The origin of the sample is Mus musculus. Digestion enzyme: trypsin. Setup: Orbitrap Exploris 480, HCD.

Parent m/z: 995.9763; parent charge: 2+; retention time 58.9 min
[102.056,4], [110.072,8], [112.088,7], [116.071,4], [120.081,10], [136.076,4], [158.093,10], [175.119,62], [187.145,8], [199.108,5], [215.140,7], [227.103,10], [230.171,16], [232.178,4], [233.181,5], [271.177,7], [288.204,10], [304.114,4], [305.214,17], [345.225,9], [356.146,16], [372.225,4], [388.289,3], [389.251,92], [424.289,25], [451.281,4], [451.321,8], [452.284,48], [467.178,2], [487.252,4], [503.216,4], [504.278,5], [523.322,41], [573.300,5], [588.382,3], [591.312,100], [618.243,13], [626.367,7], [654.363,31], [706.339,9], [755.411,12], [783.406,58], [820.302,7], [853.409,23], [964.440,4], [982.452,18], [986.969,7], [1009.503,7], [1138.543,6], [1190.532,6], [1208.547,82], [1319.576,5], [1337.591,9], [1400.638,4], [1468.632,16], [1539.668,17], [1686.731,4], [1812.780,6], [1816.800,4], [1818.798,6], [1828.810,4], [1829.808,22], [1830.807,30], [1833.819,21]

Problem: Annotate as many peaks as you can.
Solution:
mz,ion
175.119,y1 +R
288.204,y2 +L
389.251,y3 +T
504.278,y4 +D
591.312,y5 +S
706.339,y6 +D
853.409,y7 +F
982.452,y8 +E
1208.547,y10 +PE
1337.591,y11 +E
1468.632,y12 +M
1539.668,y13 +A
452.284,b1 +[TMTpro]-F
523.322,b2 +A
654.363,b3 +M
783.406,b4 +E
1009.503,b6 +PE
1138.543,b7 +E
1400.638,b9 +FD
158.093,y1-NH3
271.177,y2-NH3
372.225,y3-NH3
487.252,y4-NH3
573.300,y5-H2O
964.440,y8-H2O
1190.532,y10-H2O
1319.576,y11-H2O
424.289,a1
626.367,a3
755.411,a4
986.969,parent-H2O^2
187.145,internal-TL-CO
199.108,internal-EP-CO
215.140,internal-TL
227.103,internal-EP
304.114,internal-SDT
356.146,internal-EPE
503.216,internal-PEEF
618.243,internal-PEEFD
102.056,Imm-E
112.088,Imm-R-NH3
120.081,Imm-F
305.214,whole tag

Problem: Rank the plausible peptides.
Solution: [TMTpro]-FAMEPEEFDSDTLR - 99%

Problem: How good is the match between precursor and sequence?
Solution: m/z calculated: 995.9730. Resulting error: +3.3 ppm.

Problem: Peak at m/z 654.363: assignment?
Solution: Identity of m/z 654.363: b3 - the first 3 residues (FAM), charge 1+.

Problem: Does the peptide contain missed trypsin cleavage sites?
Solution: Count: 0.

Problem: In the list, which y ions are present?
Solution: y1, y2, y3, y4, y5, y6, y7, y8, y10, y11, y12 and y13.